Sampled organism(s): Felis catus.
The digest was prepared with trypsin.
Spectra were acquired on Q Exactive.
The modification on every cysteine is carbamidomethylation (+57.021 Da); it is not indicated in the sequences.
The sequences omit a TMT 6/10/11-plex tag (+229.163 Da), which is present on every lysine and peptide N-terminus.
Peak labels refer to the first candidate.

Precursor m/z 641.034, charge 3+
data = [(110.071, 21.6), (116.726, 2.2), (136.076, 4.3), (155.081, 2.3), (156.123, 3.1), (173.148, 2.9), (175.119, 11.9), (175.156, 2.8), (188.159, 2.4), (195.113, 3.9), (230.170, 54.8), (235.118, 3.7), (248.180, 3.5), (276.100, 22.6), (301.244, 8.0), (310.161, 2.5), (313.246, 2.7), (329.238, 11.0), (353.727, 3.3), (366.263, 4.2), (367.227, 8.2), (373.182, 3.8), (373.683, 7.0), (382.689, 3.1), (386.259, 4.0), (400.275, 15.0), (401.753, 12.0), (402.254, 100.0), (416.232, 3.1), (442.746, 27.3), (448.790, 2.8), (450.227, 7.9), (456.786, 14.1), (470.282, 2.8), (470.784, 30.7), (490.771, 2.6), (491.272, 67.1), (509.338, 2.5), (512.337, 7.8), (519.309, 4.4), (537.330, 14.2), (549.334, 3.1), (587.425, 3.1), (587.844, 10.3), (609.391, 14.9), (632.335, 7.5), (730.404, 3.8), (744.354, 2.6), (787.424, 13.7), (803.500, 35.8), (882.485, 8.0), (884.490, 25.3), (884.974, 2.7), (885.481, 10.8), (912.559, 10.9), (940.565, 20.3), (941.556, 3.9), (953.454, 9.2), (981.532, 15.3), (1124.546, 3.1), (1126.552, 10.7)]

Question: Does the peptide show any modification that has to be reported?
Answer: None to report.

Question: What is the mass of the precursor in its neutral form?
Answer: Computed: 1920.080 Da. Method: (m/z − 1.00728) × 3.

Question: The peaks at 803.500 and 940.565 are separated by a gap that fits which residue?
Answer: The gap amounts to 137.065; the matching residue is histidine (H) at residue mass 137.059.

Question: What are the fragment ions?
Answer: 276.100 y2 +PC, 730.404 y4 +PK, 787.424 y5 +G, 884.490 y6 +P, 442.746 y6 2+, 981.532 y7 +P, 491.272 y7 2+, 587.425 b1 +K, 803.500 b3 +TD, 402.254 b3 2+, 940.565 b4 +H, 470.784 b4 2+, 519.309 b5 2+ +P, 912.559 a4, 155.081 int(PG), 195.113 int(PP), 235.118 int(HP), 512.337 int(GPK), 609.391 int(PGPK), 110.071 imm H, 230.170 whole tag

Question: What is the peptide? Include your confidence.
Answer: KTDHPPGPKPC
Estimated probability: 99%
Alternatives: n/a

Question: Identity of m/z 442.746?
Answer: The ion y6 2+ accounts for m/z 442.746: the last 6 residues (PGPKPC), charge 2+.